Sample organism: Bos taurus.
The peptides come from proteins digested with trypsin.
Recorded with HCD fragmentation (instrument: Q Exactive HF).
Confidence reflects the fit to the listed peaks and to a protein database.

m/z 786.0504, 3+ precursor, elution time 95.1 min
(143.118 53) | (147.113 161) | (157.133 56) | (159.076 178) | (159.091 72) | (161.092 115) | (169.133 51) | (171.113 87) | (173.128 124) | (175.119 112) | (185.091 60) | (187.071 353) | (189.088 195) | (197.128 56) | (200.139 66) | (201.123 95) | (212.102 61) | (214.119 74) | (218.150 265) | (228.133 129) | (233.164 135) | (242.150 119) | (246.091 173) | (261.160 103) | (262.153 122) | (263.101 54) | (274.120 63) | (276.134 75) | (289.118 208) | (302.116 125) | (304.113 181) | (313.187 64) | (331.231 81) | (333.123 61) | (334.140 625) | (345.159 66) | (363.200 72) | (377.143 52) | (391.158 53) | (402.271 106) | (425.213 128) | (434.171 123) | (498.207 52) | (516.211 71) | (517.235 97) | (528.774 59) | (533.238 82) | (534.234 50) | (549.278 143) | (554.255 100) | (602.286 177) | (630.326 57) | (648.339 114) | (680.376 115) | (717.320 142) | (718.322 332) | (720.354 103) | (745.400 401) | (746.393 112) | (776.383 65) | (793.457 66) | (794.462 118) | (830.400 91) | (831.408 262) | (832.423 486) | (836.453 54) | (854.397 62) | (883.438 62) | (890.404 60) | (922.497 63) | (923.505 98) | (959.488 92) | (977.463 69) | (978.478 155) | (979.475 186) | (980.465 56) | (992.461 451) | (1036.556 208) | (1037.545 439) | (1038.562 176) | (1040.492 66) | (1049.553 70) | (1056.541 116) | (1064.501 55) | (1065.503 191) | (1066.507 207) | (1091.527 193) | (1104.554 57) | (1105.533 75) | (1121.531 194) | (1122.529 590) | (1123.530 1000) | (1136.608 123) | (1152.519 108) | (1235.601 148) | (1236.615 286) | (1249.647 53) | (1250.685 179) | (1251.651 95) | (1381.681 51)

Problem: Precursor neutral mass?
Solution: Neutral mass = 3 × (m/z − 1.00728) = 2355.129 Da.

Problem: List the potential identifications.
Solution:
1) SATFQIQNFDIVC[+57.0215]SPVWTSR [0.99]

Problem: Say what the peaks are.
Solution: [(175.119, "y1"), (262.153, "y2"), (363.200, "y3"), (549.278, "y4"), (745.400, "y6"), (832.423, "y7"), (992.461, "y8"), (1091.527, "y9"), (159.076, "b2"), (648.339, "b6"), (776.383, "b7"), (1152.519, "b10"), (1040.492, "y17-NH3++"), (517.235, "b5-H2O"), (630.326, "b6-H2O"), (159.091, "immonium W")]

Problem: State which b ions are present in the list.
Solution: b2, b6, b7 and b10.

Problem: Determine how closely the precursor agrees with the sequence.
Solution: By calculation the m/z is 786.0512, which means an error of -1.0 ppm.

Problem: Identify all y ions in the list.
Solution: y1, y2, y3, y4, y6, y7, y8 and y9.

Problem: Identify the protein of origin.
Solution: Type XII collagen NC1 domain long type splicing isoform (COL12, Q7YQK1), residues 310 to 329 (not unique: other genes encoding it, 1).